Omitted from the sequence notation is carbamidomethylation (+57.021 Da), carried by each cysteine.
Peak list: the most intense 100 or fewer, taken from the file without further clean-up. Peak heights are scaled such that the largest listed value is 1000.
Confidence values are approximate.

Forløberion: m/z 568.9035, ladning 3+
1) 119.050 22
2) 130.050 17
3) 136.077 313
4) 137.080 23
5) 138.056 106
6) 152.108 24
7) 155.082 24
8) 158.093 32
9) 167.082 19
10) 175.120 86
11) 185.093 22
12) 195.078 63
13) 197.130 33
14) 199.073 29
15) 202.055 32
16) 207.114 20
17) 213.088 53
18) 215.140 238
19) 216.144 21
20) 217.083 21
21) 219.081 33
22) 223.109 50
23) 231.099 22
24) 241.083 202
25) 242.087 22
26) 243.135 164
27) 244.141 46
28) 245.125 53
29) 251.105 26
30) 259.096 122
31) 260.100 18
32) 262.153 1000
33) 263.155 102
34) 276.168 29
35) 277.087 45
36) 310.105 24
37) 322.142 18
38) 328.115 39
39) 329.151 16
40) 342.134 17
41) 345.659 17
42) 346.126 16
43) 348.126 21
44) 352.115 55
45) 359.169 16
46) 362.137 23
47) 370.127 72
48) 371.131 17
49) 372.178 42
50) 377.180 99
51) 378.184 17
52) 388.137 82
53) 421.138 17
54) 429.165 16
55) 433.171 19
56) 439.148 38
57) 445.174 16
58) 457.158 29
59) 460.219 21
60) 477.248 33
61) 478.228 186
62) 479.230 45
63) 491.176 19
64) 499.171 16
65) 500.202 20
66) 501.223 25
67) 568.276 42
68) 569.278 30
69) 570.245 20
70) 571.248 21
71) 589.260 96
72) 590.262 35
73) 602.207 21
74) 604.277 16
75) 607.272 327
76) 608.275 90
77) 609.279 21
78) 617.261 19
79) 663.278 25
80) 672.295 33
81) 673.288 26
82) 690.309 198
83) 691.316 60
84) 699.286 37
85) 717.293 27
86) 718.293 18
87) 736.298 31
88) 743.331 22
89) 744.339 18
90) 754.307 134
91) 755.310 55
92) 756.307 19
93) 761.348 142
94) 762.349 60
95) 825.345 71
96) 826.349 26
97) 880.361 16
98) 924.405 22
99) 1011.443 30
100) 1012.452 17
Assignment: LEEEESYAM[+15.9949]ETDSR
Confidence in the match: very strong, 99%
Elemental formula: C68H105N17O32S
Error: +3.2 ppm
Observed mass: 1703.689 Da
Order not shown by the fragments: L1-E2, E5-S6
Ions assigned: y1+ +R at 175.120 | y2+ +S at 262.153 | y3+ +D at 377.180 | y4+ +T at 478.228 | y5+ +E at 607.272 | y6+ +M[+15.9949] at 754.307 | y7+ +A at 825.345 | b2+ +LE at 243.135 | b3+ +E at 372.178 | b4+ +E at 501.223 | b6+ +ES at 717.293 | b7+ +Y at 880.361 | y1-NH3+ at 158.093 | y2-H2O+ at 244.141 | y2-NH3+ at 245.125 | y3-H2O+ at 359.169 | y4-H2O+ at 460.219 | y5-H2O+ at 589.260 | y6-CH4SO+ at 690.309 | y6-H2O+ at 736.298 | y7-CH4SO+ at 761.348 | y8-CH4SO+ at 924.405 | y9-CH4SO+ at 1011.443 | b6-H2O+ at 699.286 | a2+ at 215.140 | int ES-H2O at 199.073 | int ET-H2O at 213.088 | int ES at 217.083 | int AM[+15.9949] at 219.081 | int SY-CO at 223.109 | int ET at 231.099 | int EE-H2O at 241.083 | int SY at 251.105 | int EE at 259.096 | int M[+15.9949]E at 277.087 | int SYA at 322.142 | int EES-H2O at 328.115 | int EES at 346.126 | int AM[+15.9949]E at 348.126 | int EEE-H2O at 370.127 | int EEE at 388.137 | imm(Y) at 136.077 | imm(Y) 13C at 137.080 | a2+ 13C at 216.144 | int EE-H2O 13C at 242.087 | int EE 13C at 260.100 | y2+ 13C at 263.155 | int EEE-H2O 13C at 371.131 | y3+ 13C at 378.184 | y4+ 13C at 479.230 | y5-H2O+ 13C at 590.262 | y5+ 13C at 608.275 | y5+ 13C2 at 609.279 | y6-CH4SO+ 13C at 691.316 | b6+ 13C at 718.293 | y6+ 13C at 755.310 | y6+ 13C2 at 756.307 | y7-CH4SO+ 13C at 762.349 | y7+ 13C at 826.349 | y9-CH4SO+ 13C at 1012.452

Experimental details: Derived from Homo sapiens. Enzymatic digestion was performed using trypsin. Fragmentation used: HCD.